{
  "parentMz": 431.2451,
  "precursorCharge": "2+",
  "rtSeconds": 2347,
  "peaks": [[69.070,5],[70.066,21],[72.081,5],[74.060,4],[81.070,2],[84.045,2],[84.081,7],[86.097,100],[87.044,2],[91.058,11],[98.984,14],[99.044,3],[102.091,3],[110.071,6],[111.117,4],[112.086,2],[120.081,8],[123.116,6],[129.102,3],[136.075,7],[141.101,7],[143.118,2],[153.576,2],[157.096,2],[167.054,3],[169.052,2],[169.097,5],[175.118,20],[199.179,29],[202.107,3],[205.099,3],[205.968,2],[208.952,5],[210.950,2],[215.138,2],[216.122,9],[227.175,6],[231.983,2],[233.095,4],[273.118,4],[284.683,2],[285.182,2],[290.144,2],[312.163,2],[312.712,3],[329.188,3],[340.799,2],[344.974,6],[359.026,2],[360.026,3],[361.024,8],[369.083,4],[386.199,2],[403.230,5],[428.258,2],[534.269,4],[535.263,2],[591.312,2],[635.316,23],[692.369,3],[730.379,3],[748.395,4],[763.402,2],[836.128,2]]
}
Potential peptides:
- ILTMIDR, almost certain, 99%
PTMs: none | Molecular formula: C37H68N10O11S | Precursor error: -3.9 ppm | Cleavages seen: 6 of 6 | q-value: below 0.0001 | From protein: Methionine--tRNA ligase (metG, A0A0K2GGT8) | Position in protein: 363-369 | Organism: Nitrospira moscoviensis | Order not shown by the fragments: none
What each peak is: imm. T (74.060); imm. L/I (86.097); imm. R-NH3 (112.086); y1 (175.118); a2 (199.179); int. TM-CO (205.099); int. LT (215.138); b2 (227.175); int. TM (233.095); y2-NH3 (273.118); y2 (290.144); y3-NH3 (386.199); y3 (403.230); y4 (534.269); y5 (635.316); y6 (748.395)

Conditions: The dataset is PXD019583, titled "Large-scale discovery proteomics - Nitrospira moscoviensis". The biological material was derived from Nitrospira moscoviensis. Sample conditions: run type: fraction series; strain: M-1; genome: NZ_CP011801.1; material: cells; medium: NOB mineral salts medium with nitrite; setting: membrane bioreactor, steady state; extract: soluble protein fraction, high pH reversed-phase fractionated; fraction: high pH fraction 8. Proteins were subjected to digestion with trypsin. Run on Q Exactive.